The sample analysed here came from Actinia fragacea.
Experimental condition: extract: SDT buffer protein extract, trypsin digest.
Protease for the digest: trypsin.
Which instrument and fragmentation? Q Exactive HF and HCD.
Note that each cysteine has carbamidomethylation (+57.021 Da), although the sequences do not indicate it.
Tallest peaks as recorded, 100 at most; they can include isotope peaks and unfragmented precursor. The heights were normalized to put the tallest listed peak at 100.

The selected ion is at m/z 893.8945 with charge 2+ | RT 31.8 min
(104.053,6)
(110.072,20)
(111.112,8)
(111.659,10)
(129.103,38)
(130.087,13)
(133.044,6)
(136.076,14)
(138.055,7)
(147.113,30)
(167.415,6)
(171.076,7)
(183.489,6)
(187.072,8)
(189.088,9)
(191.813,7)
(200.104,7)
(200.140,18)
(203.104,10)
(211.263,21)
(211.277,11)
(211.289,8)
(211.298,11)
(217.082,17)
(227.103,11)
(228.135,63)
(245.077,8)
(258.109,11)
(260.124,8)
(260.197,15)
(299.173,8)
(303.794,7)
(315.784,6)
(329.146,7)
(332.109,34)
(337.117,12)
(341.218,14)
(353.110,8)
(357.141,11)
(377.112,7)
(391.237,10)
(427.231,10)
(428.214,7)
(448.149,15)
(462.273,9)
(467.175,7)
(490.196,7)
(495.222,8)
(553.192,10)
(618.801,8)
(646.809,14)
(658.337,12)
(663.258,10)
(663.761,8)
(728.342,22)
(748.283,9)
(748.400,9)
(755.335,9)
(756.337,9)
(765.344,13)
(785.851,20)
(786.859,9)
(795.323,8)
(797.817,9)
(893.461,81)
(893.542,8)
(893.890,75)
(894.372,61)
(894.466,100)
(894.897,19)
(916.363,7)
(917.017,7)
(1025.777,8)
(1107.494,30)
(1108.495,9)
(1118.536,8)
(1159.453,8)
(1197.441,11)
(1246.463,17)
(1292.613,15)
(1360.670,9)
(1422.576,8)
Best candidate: SEDYGKDEDSAQAMLK
Confidence in the match: 99%
Close rivals: none
Modifications: none
Molecular formula: C73H115N19O31S
Precursor error: +1.0 ppm
Intensity explained: 34%
Backbone bonds with an ion: 11 of 15
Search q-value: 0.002
Protein: Spectrin alpha chain, non-erythrocytic 1-like (LOC116308157, A0A6P8J9G7)
Location: 918-933
Neutral mass: 1785.774 Da
Peptide ends: one end was not made by the enzyme
Order not fixed by the main ion series: S1-E2, G5-K6, E8-D9, S10-A11
Explained peaks:
  104.053 M immonium
  129.103 y(1)-H2O
  130.087 y(1)-NH3
  136.076 Y immonium
  147.113 y(1)
  189.088 a(2)
  217.082 b(2)
  260.197 y(2)
  332.109 b(3)
  391.237 y(3)
  462.273 y(4)
  646.809 y(12)++
  663.258 b(12)++
  663.761 b(12)++ isotope
  728.342 y(13)++
  748.400 y(7)
  785.851 y(14)++
  795.323 b(7)
  893.890 parent++
  1107.494 y(10)
  1108.495 y(10) isotope
  1197.441 b(11)
  1292.613 y(12)